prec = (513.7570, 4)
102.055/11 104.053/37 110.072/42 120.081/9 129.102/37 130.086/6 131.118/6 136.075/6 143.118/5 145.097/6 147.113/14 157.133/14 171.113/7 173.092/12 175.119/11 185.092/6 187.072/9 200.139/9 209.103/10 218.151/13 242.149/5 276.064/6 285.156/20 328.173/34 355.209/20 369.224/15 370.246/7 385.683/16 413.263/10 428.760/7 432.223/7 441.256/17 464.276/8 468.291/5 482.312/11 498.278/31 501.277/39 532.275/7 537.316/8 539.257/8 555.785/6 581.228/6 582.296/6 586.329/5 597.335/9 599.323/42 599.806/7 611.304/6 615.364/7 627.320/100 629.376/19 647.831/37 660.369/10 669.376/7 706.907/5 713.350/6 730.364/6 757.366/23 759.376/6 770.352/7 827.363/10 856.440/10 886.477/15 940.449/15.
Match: not identified

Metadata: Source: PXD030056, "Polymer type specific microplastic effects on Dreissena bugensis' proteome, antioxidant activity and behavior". Species sampled: Dreissena rostriformis bugensis. Recorded for this sample: material: digestive gland. Proteolysis: trypsin. Instrument = Q Exactive HF-X.